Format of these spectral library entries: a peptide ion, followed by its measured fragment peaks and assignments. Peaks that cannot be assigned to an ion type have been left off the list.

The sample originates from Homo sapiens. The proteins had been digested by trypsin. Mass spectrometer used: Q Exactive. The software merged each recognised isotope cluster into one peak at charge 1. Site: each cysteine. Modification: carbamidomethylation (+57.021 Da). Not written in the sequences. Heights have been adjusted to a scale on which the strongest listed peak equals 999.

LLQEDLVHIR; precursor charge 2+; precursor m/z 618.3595
175.120:682 y_1
199.182:822 a_2
227.177:199 b_2
242.152:124 internal LQ
288.205:214 y_2
408.236:132 y_3-NH3
425.265:512 y_3
496.275:236 y_8-H2O(2+)
524.334:352 y_4
637.419:737 y_5
752.446:667 y_6
881.490:999 y_7
991.537:146 y_8-H2O
992.523:654 y_8-NH3
1009.551:996 y_8
How sure: 99%

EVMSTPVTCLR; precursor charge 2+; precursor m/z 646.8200
175.120:469 y_1
201.125:625 a_2
211.109:95 b_2-H2O
229.120:276 b_2
549.285:146 y_4
728.386:87 y_6-NH3
745.408:999 y_6
846.456:88 y_7
933.490:391 y_8
1064.531:228 y_9
How sure: 99%

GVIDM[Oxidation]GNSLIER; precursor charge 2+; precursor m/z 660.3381
129.103:601 a_2
157.098:221 b_2
175.120:425 y_1
304.163:181 y_2
417.248:142 y_3
530.336:100 y_4
617.367:227 y_5
731.408:116 y_6
771.408:72 y_7-NH3
788.430:807 y_7
871.470:490 y_8-CH4SO
935.469:146 y_8
986.496:999 y_9-CH4SO
1050.496:251 y_9
1099.581:205 y_10-CH4SO
How sure: 90%

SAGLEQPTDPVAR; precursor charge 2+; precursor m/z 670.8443
131.082:73 a_2
143.119:128 internal GL-CO
159.078:119 b_2
171.114:96 internal GL
175.120:210 y_1
216.100:332 b_3
240.100:53 internal EQ-H2O
246.158:48 y_2
258.110:42 internal EQ
301.189:101 a_4
329.184:62 b_4
425.253:53 y_4-NH3
442.280:999 y_4
658.351:52 y_6
755.410:648 y_7
865.459:41 y_8-H2O
866.447:123 y_8-NH3
883.468:123 y_8
1012.515:174 y_9
How sure: 99%